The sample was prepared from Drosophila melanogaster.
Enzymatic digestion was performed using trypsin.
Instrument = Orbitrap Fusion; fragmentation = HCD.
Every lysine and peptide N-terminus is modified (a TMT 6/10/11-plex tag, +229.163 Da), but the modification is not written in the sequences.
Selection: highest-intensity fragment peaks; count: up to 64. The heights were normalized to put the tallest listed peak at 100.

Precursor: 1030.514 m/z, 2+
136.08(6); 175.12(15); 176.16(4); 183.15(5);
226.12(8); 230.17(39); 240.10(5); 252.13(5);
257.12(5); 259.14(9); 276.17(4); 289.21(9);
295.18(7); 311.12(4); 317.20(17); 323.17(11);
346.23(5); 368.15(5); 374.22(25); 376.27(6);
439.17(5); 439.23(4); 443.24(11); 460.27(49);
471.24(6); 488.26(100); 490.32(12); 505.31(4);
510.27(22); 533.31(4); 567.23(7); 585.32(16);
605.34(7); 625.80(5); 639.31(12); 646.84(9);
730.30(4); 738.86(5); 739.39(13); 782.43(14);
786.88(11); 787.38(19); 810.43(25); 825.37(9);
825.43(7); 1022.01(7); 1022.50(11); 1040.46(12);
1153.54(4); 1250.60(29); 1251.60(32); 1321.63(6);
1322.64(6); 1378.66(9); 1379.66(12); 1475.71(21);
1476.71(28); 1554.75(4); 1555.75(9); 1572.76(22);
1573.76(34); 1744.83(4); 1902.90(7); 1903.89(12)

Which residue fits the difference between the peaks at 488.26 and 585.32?
The gap amounts to 97.06; the matching residue is proline (P) at residue mass 97.05.

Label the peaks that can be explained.
175.12 = y1, 276.17 = y2, 439.23 = y3, 510.27 = y4, 639.31 = y5, 825.37 = y7, 1040.46 = y9, 1153.54 = y10, 1250.60 = y11, 625.80 = y11(2+), 1321.63 = y12, 1378.66 = y13, 1475.71 = y14, 1572.76 = y15, 786.88 = y15(2+), 317.20 = b1, 374.22 = b2, 488.26 = b3, 585.32 = b4, 739.39 = b6, 810.43 = b7, 259.14 = y2-NH3, 1554.75 = y15-H2O, 1555.75 = y15-NH3, 471.24 = b3-NH3, 289.21 = a1, 346.23 = a2, 460.27 = a3, 782.43 = a7, 1022.01 = parent-NH3(2+), 226.12 = int PGA, 252.13 = int PPG, 323.17 = int PPGA, 533.31 = int PPGAPL, 136.08 = Imm-Y, 230.17 = tag ion, 787.38 = y15(2+) iso1, 1022.50 = parent-NH3(2+) iso1, 1251.60 = y11 iso1, 1322.64 = y12 iso1, 1379.66 = y13 iso1, 1476.71 = y14 iso1, 1573.76 = y15 iso1

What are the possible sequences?
SGNPPGAPLSQGEEAYTR [0.99]

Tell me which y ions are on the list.
y1, y2, y3, y4, y5, y7, y9, y10, y11, y12, y13, y14 and y15.